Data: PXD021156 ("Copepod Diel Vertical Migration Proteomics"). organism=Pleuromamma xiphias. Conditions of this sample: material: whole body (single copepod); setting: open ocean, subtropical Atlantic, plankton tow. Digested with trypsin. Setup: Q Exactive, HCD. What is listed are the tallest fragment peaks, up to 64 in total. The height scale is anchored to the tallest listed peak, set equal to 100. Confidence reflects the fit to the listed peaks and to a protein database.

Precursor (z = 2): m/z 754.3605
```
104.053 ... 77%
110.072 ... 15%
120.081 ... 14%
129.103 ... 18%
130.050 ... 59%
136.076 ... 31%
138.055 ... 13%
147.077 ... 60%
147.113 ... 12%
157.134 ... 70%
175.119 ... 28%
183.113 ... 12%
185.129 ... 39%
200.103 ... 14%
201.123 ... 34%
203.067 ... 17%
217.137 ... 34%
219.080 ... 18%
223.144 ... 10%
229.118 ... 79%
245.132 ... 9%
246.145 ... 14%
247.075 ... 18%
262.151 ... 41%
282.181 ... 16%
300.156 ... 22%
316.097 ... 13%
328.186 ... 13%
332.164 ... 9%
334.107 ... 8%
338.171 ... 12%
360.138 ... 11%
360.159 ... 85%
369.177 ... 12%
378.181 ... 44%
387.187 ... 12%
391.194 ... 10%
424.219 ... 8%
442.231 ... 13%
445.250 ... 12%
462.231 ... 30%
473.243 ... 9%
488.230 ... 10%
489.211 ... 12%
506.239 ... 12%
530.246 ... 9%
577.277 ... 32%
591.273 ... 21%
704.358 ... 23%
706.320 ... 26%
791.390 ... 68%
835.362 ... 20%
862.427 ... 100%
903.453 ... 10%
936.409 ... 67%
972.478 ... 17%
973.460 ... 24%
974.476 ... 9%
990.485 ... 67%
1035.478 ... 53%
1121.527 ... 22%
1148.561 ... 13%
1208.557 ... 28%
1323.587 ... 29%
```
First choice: unassigned
Measured neutral mass: 1506.706 Da